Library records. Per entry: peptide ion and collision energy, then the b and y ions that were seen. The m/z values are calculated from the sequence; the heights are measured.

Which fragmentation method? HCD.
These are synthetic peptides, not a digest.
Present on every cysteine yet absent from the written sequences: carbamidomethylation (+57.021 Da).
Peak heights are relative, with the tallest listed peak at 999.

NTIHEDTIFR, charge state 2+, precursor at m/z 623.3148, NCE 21
175.119 63 y1
216.098 308 b2
322.187 53 y2
329.182 194 b3
435.271 25 y3
459.227 785 y7^2
466.241 252 b4
515.769 753 y8^2
536.319 198 y4
566.293 260 y9^2
595.283 145 b5
651.346 187 y5
710.310 159 b6
780.389 441 y6
811.358 24 b7
917.448 999 y7
924.442 44 b8
1030.532 160 y8
1071.510 59 b9

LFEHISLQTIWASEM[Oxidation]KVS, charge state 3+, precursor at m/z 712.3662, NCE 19
106.050 129 y1
205.118 95 y2
333.213 81 y3
384.184 66 y7^2
477.223 472 y8^2
480.249 83 y4
484.764 149 b8^2
533.766 73 y9^2
535.287 546 b9^2
591.830 586 b10^2
609.291 121 y5
640.345 85 b5
684.869 710 b11^2
696.323 732 y6
720.388 477 b12^2
727.377 76 b6
763.904 106 b13^2
767.360 594 y7
828.425 46 b14^2
840.461 64 b7
901.943 96 b15^2
953.440 999 y8
965.990 714 b16^2
968.520 202 b8
1015.524 557 b17^2
1066.524 46 y9
1069.568 452 b9
1167.571 48 y10
1182.652 516 b10
1368.731 46 b11

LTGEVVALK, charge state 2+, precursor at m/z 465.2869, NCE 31
147.113 117 y1
215.139 309 b2
260.197 138 y2
272.160 7 b3
331.234 311 y3
358.221 5 y7^2
401.203 13 b4
408.745 25 y8^2
430.302 206 y4
500.271 9 b5
529.371 192 y5
599.340 4 b6
658.413 91 y6
670.377 34 b7
715.435 999 y7
816.483 634 y8

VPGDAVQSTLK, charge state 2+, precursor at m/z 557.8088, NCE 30
147.113 60 y1
197.128 41 b2
254.150 11 b3
260.197 16 y2
361.245 9 y3
369.177 14 b4
440.214 31 b5
448.277 22 y4
508.275 999 y10^2
576.335 30 y5
675.404 36 y6
746.441 34 y7
754.373 5 b8
861.468 33 y8
918.489 167 y9
968.505 7 b10
1015.542 66 y10